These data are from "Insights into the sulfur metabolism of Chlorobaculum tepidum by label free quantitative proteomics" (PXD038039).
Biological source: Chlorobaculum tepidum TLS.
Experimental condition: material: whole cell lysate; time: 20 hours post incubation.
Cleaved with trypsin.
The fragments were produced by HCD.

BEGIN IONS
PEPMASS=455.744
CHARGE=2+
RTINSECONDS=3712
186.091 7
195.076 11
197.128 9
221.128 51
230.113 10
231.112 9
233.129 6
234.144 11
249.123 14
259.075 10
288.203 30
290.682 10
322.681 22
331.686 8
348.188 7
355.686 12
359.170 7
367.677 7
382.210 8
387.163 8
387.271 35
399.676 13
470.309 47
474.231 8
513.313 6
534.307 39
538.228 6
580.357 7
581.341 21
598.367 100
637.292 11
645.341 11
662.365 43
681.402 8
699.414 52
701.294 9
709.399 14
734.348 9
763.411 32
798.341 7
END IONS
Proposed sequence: FTQM[Oxidation]VIR, probability 0.99
Chemical formula: C40H67N11O11S; Calculated monoisotopic mass: 909.4742 Da; Backbone bonds with an ion: 5 of 6; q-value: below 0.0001; Protein: Hydrolase, haloacid dehalogenase-like family (CT1315, Q8KCU5)
Peaks accounted for: {"y2": 288.20, "y3": 387.27, "y4": 534.31, "y5": 662.37, "y5++": 331.69, "y6": 763.41, "y6++": 382.21, "b2": 249.12, "y4-CH4SO": 470.31, "y5-CH4SO": 598.37, "y5-NH3": 645.34, "y6-CH4SO": 699.41, "b2-H2O": 231.11, "b3-H2O": 359.17, "a2": 221.13}